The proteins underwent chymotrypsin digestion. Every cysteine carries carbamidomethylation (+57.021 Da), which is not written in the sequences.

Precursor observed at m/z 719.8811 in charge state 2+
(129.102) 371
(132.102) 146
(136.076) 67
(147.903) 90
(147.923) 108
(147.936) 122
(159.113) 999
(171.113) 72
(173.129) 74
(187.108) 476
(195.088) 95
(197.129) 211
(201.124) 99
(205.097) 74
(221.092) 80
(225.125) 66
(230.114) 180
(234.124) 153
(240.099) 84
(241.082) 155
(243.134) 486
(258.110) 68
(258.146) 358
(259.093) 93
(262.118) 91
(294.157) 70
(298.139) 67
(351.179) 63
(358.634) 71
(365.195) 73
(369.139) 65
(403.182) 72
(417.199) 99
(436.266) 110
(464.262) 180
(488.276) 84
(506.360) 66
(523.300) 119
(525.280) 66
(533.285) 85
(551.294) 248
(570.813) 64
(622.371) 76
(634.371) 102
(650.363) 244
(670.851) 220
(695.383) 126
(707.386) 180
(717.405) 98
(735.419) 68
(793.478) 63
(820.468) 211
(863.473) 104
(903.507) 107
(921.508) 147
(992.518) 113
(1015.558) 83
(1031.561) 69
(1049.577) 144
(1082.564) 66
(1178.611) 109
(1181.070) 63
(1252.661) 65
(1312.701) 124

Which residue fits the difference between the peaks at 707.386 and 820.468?
A residue mass of 113.084, that of leucine or isoleucine (L/I), matches the observed gap of 113.082.

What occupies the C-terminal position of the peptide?
Leucine or isoleucine (L/I)

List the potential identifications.
SVAVGHVGLTQEEL 99%

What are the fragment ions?
132.102 -> y1, 1252.661 -> y12, 187.108 -> b2, 258.146 -> b3, 551.294 -> b6, 650.363 -> b7, 707.386 -> b8, 820.468 -> b9, 921.508 -> b10, 1049.577 -> b11, 1178.611 -> b12, 243.134 -> y2-H2O, 533.285 -> b6-H2O, 903.507 -> b10-H2O, 1031.561 -> b11-H2O, 159.113 -> a2, 523.300 -> a6, 622.371 -> a7, 171.113 -> internal-VA, 195.088 -> internal-GH, 230.114 -> internal-TQ, 240.099 -> internal-QE-H2O, 241.082 -> internal-EE-H2O, 258.110 -> internal-QE, 259.093 -> internal-EE, 294.157 -> internal-VGH, 351.179 -> internal-GHVG, 365.195 -> internal-AVGH